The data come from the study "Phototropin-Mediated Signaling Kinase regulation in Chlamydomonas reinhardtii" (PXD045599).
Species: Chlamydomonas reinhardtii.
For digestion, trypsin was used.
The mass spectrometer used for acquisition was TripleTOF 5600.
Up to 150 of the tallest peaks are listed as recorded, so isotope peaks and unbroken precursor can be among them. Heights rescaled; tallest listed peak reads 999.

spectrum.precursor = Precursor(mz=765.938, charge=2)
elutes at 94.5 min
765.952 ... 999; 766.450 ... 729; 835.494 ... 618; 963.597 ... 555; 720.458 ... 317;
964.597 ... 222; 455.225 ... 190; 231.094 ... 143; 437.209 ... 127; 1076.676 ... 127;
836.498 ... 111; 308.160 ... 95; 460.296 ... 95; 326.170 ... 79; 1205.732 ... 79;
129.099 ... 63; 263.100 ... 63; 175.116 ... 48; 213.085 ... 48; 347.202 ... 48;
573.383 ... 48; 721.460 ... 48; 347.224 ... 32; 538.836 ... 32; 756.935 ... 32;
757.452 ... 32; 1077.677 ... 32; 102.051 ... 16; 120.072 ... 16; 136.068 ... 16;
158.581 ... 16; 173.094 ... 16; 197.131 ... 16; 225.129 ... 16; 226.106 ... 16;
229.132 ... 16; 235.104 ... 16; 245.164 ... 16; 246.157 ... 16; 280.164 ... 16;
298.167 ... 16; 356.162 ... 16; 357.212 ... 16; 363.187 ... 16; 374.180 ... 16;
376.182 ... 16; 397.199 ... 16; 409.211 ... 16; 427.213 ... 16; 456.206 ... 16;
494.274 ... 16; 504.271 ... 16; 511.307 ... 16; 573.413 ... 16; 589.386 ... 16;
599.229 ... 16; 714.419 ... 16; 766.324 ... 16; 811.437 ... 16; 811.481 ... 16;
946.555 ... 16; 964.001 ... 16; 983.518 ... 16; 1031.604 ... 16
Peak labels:
y1 +R	175.116
y2 +A	246.157
y3 +T	347.202
y4 +L	460.296
y5 +L	573.383
y6 +F	720.458
y9 2+ +IKD	538.836
b2 +(pyro)-QI	225.129
b3 +T	326.170
b4 +E	455.225
b7 +IKD	811.437
y2-NH3	229.132
y8-NH3	946.555
b3-H2O	308.160
b4-H2O	437.209
a2	197.131
p-H2O 2+	756.935
y6 M+1	721.460
Top candidate: (pyro)-QITEIKDFLLTAR
Est. probability: 0.99
Molecular formula: C70H115N17O21
Monoisotopic mass: 1529.8453 Da
Bond coverage: 9 of 12
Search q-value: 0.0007
Species: Chlamydomonas reinhardtii
Precursor neutral mass: 1529.861 Da
Stretches of unproven order: Q1-I2, I5-D7